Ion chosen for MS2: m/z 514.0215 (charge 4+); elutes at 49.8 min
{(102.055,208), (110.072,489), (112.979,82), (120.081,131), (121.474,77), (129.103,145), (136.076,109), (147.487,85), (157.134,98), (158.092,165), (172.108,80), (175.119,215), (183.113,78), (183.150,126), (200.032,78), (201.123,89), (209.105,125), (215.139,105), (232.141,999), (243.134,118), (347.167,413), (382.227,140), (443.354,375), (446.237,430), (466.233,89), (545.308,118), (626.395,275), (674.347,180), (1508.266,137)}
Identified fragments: 175.12: y1 +R; 232.14: y2 +G; 347.17: y3 +D; 446.24: y4 +V; 545.31: y5 +V; 674.35: y6 +E; 243.13: b2 +IE; 158.09: y1-NH3; 215.14: a2; 209.11: int(AH); 102.06: immonium E; 110.07: immonium H
First choice: IEAHLTDKATDIAEVVDGR
Probability: 90%
PTMs: none | Precursor error: +4.0 ppm | Matched intensity: 62% | Backbone bonds with an ion: 7 of 18 | From protein: Methyl-accepting chemotaxis protein (HMPREF9195_00325, A0AA87NN47) | Location: 79-97

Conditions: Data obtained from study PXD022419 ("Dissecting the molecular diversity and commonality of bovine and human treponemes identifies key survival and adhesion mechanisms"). The sample: material: cell pellet. enzyme=trypsin. These spectra were measured on Q Exactive.